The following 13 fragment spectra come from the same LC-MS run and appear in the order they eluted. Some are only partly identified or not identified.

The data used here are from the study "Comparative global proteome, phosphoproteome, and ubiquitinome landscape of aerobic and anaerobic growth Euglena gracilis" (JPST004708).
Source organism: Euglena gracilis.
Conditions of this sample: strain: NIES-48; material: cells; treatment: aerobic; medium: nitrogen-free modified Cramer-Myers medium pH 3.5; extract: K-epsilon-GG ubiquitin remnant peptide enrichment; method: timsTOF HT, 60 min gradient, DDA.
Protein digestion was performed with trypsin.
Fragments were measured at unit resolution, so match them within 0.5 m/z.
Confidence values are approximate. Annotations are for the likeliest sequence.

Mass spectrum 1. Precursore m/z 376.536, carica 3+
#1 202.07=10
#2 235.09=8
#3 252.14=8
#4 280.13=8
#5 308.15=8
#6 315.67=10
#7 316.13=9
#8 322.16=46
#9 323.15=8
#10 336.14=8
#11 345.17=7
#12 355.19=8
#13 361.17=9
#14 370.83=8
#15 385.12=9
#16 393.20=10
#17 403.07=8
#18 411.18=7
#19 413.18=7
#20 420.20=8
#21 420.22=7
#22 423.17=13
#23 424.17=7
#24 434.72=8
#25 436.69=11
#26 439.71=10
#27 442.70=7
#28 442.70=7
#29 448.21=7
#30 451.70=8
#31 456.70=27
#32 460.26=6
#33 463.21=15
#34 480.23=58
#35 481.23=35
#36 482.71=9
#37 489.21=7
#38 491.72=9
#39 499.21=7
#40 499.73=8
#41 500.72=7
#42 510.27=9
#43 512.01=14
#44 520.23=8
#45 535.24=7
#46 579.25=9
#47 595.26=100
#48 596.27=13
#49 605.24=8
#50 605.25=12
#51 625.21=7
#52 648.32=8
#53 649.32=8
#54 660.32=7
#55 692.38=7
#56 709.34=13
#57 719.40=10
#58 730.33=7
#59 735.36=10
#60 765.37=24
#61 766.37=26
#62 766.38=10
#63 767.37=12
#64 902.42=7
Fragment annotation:
- y2, 322.16
- y3, 393.20
- y4, 480.23
- y5, 595.26
- y7, 765.37
- y8, 902.42
- y8^2, 451.70
- b4, 420.20
- b6, 648.32
- b7, 735.36
- y4-NH3, 463.21
- b3-H2O, 345.17
- b6-H2O^2, 315.67
- y5+i, 596.27
Candidate sequences:
#1 KPHGIDSAFR | 99%
Bond coverage: 7 of 9 | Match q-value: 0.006 | Residues whose order the peaks leave open: K1-P2, F9-R10

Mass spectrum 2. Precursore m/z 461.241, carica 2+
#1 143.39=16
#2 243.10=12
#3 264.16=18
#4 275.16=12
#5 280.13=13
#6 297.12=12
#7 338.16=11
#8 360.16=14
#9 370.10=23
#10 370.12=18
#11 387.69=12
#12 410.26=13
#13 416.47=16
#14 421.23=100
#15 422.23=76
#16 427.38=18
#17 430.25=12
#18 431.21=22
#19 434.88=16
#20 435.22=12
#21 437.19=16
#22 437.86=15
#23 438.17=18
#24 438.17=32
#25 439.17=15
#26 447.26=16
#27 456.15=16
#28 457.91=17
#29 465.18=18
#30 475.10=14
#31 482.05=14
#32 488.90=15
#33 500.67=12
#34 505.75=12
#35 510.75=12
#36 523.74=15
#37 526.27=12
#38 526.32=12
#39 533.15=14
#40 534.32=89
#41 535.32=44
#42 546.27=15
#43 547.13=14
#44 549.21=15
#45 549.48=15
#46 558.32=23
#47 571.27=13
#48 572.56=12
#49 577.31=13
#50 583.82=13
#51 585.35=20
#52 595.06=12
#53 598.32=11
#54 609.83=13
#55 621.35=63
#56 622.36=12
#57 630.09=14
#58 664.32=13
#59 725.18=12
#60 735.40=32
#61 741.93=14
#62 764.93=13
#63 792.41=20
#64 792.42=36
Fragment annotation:
- y3, 421.23
- y4, 534.32
- y5, 621.35
- y6, 735.40
- y7, 792.42
- b4-H2O, 370.10
- y5+i, 622.36
Candidate sequences:
#1 EGNSLFVR | 99%
Bond coverage: 5 of 7 | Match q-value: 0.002 | Residues whose order the peaks leave open: F6-R8

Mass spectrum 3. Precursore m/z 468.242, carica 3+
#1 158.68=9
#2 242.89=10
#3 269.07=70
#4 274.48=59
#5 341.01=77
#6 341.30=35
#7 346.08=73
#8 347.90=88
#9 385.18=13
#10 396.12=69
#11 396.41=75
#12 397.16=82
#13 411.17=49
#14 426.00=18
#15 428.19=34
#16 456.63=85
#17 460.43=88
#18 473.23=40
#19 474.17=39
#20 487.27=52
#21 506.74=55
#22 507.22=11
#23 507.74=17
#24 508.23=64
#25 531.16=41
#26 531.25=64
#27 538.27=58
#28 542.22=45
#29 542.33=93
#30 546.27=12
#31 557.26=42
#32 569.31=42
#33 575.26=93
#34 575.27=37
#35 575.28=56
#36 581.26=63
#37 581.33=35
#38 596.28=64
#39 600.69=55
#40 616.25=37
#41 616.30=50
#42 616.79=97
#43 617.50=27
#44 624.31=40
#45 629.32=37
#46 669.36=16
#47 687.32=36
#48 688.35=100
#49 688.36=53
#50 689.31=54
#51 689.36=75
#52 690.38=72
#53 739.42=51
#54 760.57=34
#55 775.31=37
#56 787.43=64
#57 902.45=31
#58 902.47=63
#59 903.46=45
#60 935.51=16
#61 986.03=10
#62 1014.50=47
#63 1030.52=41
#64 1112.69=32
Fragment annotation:
- y3, 341.30
- y4, 428.19
- y5, 575.26
- y6, 688.35
- y7, 787.43
- y8, 902.47
- y9, 1030.52
- y10^2, 581.26
- y11^2, 616.79
- b6, 616.30
- y7-H2O^2, 385.18
- y9-NH3^2 or y9-H2O^2, 507.22
- y8+i, 903.46
Candidate sequences:
#1 AVAMQDVLFSHGK | 99%
Bond coverage: 9 of 12 | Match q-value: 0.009 | Residues whose order the peaks leave open: A1-V2, H11-K13

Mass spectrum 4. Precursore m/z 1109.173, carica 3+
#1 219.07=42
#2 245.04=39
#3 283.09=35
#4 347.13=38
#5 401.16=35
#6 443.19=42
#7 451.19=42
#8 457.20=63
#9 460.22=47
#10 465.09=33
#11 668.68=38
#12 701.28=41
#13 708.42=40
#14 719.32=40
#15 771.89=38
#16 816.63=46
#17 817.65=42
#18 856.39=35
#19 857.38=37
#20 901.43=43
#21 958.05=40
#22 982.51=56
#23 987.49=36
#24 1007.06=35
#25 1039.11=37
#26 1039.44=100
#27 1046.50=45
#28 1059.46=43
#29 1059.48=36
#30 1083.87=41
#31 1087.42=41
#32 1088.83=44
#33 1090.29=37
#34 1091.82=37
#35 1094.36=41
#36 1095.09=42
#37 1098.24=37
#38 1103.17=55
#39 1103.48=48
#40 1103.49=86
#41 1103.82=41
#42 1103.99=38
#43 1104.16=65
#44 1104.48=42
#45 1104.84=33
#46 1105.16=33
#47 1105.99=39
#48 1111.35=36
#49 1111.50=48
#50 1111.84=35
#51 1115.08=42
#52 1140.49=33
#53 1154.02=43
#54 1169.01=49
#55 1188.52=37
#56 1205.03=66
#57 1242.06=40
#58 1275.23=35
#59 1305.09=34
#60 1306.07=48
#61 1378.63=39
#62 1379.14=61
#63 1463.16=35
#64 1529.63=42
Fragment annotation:
- y3, 347.13
- y4, 460.22
- y15^2, 856.39
- y19^2, 1059.46
- y20^2, 1140.49
- y21^2, 1205.03
- b4, 457.20
- b9, 1046.50
- b20^2, 1154.02
Candidate sequences:
#1 VLDENFTVQYGTM(+15.99)TTTHSYTGDQM(+15.99)ILDGR | 90%
Bond coverage: 8 of 28 | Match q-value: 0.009 | Residues whose order the peaks leave open: V1-E4, N5-V8, G11-T14, T15-T20, G21-I25, D27-R29

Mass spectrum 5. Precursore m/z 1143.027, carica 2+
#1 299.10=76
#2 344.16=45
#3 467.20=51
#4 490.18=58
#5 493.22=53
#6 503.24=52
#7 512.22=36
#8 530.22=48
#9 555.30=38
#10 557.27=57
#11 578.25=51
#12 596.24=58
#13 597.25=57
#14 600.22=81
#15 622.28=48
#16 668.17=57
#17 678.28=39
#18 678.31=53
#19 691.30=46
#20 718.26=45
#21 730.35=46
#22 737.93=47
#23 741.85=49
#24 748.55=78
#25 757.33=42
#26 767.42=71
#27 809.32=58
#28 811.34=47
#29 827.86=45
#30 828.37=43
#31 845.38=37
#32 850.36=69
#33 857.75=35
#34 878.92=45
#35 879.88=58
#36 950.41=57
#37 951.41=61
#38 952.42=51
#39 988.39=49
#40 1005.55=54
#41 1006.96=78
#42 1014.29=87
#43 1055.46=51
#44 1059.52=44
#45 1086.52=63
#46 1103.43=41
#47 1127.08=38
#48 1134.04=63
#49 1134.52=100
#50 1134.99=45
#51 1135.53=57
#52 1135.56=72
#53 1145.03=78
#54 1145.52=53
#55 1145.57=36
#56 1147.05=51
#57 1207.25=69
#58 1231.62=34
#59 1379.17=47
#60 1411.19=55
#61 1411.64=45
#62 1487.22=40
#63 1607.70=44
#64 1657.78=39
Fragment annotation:
- y6, 678.31
- y7, 809.32
- y9, 1055.46
- y15^2, 827.86
- y19^2, 1006.96
- b6, 530.22
- b8, 730.35
- b9, 845.38
- b16, 1607.70
- b6-H2O, 512.22
- precursor-H2O^2, 1134.04
Candidate sequences:
#1 GTNVSATVDGQLSM(+15.99)VMGEDMVK | 85%
Bond coverage: 8 of 21 | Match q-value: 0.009 | Residues whose order the peaks leave open: G1-N3, V4-A6, G10-S13, M14-V15, G17-K22

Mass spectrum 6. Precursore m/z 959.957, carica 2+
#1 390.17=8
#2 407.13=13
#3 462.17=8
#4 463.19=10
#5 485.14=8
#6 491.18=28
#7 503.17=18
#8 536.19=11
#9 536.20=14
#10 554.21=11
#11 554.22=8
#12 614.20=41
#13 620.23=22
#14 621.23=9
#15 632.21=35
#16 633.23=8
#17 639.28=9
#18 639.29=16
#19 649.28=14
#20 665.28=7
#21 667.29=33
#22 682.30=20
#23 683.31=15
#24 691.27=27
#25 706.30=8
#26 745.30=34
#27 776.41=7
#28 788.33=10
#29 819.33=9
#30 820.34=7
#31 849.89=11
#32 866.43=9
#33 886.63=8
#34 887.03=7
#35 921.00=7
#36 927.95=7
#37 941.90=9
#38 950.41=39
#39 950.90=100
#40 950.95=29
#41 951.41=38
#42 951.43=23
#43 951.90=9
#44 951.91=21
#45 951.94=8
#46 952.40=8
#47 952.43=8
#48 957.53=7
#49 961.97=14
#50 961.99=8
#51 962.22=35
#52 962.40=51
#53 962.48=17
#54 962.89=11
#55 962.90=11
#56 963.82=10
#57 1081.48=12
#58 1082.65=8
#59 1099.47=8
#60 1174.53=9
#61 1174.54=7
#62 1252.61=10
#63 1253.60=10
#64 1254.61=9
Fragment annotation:
- y5, 682.30
- y7, 866.43
- y9, 1081.48
- y11, 1252.61
- y16^2, 886.63
- b4, 407.13
- b6, 667.29
- b9, 952.43
- y5-NH3, 665.28
- b6-H2O, 649.28
- b7-H2O, 706.30
- a6, 639.29
- b5-H2O or y4-H2O, 536.19
- y4 or b5, 554.21
- precursor-H2O^2, 950.90
- y9+i, 1082.65
- y11+i, 1253.60
Candidate sequences:
#1 M(+15.99)SATFIGNNTAIQEMFK | 99%
Bond coverage: 7 of 16 | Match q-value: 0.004 | Residues whose order the peaks leave open: S2-T4, F5-I6, G7-N8, A11-I12, Q13-K17

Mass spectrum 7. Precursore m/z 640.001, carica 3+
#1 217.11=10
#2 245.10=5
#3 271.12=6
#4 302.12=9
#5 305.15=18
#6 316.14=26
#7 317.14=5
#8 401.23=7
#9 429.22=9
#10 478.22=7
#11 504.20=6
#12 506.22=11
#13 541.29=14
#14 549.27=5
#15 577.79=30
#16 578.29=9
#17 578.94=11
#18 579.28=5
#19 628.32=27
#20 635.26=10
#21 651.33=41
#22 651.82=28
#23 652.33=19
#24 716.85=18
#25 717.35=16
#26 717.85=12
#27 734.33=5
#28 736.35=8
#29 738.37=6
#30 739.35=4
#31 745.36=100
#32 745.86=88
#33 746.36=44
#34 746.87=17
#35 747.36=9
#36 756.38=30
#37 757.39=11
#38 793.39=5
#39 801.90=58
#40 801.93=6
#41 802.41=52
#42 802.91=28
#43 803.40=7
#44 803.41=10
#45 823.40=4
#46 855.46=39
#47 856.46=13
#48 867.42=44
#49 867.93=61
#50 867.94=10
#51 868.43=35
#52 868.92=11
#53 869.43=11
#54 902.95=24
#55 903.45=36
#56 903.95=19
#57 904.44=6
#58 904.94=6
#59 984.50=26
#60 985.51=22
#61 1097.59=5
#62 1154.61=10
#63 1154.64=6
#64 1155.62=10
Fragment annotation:
- y3, 305.15
- y5, 541.29
- y5^2, 271.12
- y6, 628.32
- y7, 756.38
- y8, 855.46
- y9, 984.50
- y10, 1097.59
- y10^2, 549.27
- y11, 1154.61
- y11^2, 577.79
- y12^2, 651.33
- y13^2, 716.85
- y13^3, 478.22
- y14^2, 745.36
- y15^2, 801.90
- y16^2, 867.93
- y17^2, 903.45
- b3, 316.14
- b4, 429.22
- y7-H2O, 738.37
- a4, 401.23
- a7 or y14-H2O^2, 736.35
- y7+i, 757.39
- y8+i, 856.46
Candidate sequences:
#1 LAMIGMFGLEVQSHVTGK | 99%
Bond coverage: 14 of 17 | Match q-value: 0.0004 | Residues whose order the peaks leave open: H14-V15, T16-K18

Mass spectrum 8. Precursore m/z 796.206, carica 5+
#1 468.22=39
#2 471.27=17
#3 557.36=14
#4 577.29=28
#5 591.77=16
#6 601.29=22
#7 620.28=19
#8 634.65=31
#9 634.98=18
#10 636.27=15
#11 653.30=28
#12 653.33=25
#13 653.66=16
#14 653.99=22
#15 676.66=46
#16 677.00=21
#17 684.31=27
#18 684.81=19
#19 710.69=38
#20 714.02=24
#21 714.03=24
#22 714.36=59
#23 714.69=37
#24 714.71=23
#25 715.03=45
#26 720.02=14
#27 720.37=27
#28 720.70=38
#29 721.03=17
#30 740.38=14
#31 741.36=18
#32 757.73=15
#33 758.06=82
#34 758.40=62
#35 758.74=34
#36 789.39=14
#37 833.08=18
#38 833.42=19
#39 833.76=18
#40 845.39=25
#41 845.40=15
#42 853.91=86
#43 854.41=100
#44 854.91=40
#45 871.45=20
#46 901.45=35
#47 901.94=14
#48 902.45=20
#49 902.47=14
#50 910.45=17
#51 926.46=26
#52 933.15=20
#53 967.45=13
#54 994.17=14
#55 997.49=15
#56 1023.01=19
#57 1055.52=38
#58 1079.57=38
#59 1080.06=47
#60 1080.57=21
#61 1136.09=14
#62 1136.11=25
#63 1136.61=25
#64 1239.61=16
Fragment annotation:
- y5, 577.29
- y6, 740.38
- y7, 926.46
- y8, 997.49
- y11, 1239.61
- y15^2, 853.91
- b16^2, 901.45
- b19^2, 1023.01
- b20^2, 1079.57
- b21^2, 1136.61
Candidate sequences:
#1 MRSSEVFHSRLAMLGVVGSLIPELQGQGAWYTLSEK | 90%
Bond coverage: 9 of 35 | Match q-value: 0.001 | Residues whose order the peaks leave open: M1-V16, V17-S19, P22-Q25, G26-G28, T32-K36

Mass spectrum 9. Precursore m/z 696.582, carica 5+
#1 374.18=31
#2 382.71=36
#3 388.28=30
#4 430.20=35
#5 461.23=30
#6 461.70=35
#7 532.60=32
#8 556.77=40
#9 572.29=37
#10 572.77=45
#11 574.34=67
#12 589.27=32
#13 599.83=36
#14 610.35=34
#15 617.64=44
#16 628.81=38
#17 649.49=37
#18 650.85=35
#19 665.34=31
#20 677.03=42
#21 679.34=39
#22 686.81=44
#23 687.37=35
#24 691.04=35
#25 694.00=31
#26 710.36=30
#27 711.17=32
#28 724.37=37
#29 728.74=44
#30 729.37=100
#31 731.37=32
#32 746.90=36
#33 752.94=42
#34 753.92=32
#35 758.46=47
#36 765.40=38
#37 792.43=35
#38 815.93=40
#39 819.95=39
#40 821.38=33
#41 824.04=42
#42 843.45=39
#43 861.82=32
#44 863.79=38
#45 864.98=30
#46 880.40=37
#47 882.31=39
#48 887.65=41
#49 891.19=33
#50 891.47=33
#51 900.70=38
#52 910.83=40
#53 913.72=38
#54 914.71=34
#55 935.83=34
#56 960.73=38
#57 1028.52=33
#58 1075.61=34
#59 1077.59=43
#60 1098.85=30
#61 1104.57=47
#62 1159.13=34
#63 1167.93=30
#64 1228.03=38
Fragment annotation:
- y3, 388.28
- y4, 574.34
- y6, 792.43
- y21-H2O^2, 1167.93
Candidate sequences:
#1 VVAPPERKYSVWIGGSILASLSTFQSMWIKK | 90%
Bond coverage: 3 of 30 | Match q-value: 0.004 | Residues whose order the peaks leave open: V1-Q25, S26-M27, I29-K31

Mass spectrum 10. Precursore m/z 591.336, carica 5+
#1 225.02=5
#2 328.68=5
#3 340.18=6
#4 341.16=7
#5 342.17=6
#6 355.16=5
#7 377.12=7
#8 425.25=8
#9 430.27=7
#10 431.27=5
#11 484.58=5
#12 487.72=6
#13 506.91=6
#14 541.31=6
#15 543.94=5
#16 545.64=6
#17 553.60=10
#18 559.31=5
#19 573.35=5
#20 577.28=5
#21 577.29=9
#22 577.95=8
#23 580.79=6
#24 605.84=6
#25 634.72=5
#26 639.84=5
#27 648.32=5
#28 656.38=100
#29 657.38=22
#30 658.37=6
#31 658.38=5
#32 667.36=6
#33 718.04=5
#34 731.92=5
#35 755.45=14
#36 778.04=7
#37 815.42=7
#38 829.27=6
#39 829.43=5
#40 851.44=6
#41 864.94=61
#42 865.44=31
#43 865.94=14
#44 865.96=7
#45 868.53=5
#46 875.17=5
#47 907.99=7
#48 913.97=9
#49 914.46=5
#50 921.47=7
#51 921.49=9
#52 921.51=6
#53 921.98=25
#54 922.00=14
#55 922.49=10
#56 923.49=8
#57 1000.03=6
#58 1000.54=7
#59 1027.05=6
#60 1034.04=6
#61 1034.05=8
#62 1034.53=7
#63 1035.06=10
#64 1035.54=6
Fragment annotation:
- y4, 430.27
- y5, 559.31
- y6, 656.38
- y7, 755.45
- y8, 868.53
- b7^2, 425.25
- b14^2, 829.43
- b14^3, 553.60
- b15^2, 864.94
- b15^3, 577.29
- b16^2, 921.98
- y5-H2O, 541.31
- y6+i, 657.38
Candidate sequences:
#1 MRVSEVFHARLSMLAIVGSIVPELLGK | 90%
Bond coverage: 9 of 26 | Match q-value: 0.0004 | Residues whose order the peaks leave open: M1-F7, H8-L14, V17-S19, L24-K27

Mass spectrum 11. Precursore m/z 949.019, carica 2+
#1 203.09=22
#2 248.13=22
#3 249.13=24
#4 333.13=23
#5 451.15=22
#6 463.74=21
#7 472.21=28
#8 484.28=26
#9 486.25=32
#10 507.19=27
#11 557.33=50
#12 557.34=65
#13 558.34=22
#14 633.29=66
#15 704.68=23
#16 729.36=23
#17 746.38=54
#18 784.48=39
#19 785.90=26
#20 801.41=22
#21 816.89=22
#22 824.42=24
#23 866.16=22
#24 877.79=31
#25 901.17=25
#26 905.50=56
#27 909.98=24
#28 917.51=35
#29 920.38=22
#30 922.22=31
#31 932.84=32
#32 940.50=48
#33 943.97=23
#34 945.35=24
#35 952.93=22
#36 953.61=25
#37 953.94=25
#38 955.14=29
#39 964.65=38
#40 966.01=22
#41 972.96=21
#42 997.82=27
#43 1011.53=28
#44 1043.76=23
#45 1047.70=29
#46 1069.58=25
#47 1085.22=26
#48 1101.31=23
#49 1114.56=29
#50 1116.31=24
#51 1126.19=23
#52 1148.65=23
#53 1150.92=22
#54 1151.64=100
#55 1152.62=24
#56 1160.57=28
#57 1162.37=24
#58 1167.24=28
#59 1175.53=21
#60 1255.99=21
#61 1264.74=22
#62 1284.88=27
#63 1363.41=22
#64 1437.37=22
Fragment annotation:
- y2, 248.13
- y5, 557.34
- y7, 784.48
- y10, 1151.64
- y11, 1264.74
- b5, 486.25
- b6, 633.29
- b7, 746.38
- y5+i, 558.34
- y10+i, 1152.62
Candidate sequences:
#1 LAMVAM(+15.99)LGFYVQPLVTK | 80%
#2 LAM(+15.99)VAMLGFYVQPLVTK | 10%
The peaks do not settle the modification site.

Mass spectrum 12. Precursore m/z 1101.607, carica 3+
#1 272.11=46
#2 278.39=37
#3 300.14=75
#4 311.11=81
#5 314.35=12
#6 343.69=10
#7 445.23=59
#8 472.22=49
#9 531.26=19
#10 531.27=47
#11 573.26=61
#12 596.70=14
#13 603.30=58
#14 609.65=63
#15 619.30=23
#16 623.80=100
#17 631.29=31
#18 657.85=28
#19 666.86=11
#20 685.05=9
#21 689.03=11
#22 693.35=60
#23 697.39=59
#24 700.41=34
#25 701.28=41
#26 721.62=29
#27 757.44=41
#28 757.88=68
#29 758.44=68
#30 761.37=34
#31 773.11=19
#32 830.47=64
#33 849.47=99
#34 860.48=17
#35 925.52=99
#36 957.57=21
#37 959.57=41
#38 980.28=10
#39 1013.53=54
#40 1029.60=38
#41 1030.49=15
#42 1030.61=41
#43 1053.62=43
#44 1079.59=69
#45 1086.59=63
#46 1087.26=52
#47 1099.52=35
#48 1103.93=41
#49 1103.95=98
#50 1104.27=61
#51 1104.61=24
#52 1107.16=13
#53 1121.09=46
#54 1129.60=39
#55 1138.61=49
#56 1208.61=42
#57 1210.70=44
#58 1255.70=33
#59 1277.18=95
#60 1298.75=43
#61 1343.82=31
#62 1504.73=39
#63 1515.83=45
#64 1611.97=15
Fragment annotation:
- y4, 531.27
- y6, 757.44
- y8, 957.57
- y10, 1129.60
- y12, 1343.82
- y19^2, 1079.59
- b2, 311.11
- b14^2, 757.88
- b17^2 or y17^2, 980.28
Candidate sequences:
#1 YFTTYLSTAPVVAVLWFTLTASLLIEINR | 90%
Bond coverage: 8 of 28 | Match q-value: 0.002 | Residues whose order the peaks leave open: Y1-F2, T3-P10, V11-V14, L15-F17, T18-L19, T20-A21, S22-L23, E26-R29

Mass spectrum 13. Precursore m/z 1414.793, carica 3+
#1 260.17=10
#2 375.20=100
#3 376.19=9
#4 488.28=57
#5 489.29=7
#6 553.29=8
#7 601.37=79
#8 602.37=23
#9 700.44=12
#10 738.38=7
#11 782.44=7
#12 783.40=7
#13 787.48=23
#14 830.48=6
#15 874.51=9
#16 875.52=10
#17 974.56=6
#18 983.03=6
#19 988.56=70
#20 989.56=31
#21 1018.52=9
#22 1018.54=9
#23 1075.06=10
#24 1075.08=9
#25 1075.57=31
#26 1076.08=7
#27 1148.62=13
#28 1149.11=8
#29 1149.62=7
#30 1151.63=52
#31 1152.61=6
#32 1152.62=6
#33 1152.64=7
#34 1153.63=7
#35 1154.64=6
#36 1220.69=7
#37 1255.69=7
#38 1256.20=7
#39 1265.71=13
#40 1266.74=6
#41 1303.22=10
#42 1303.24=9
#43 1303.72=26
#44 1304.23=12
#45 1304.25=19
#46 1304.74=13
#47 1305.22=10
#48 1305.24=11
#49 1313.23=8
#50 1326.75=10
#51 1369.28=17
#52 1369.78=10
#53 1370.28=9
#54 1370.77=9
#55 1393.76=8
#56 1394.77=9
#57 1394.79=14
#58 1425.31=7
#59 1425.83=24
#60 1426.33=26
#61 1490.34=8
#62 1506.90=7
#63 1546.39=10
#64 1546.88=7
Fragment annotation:
- y2, 260.17
- y3, 375.20
- y4, 488.28
- y5, 601.37
- y6, 700.44
- y7, 787.48
- y8, 874.51
- y9, 988.56
- y10, 1151.63
- y12, 1393.76
- b5, 553.29
- b8, 782.44
- b18^2, 983.03
- b19^2, 1018.52
- b20^2, 1075.57
- b21^2, 1148.62
- b23^2, 1255.69
- b26^2, 1425.31
- b28^2, 1546.39
- b24-H2O^2, 1303.22
- y3+i, 376.19
- y4+i, 489.29
- y5+i, 602.37
- y9+i, 989.56
- y10+i, 1152.61
Candidate sequences:
#1 VLPGWGTAGIM(+15.99)LIFMTLFAIFLTIILEIYNSSVILDIK | 55%
#2 VLPGWGTAGIMLIFM(+15.99)TLFAIFLTIILEIYNSSVILDIK | 35%
The peaks do not settle the modification site.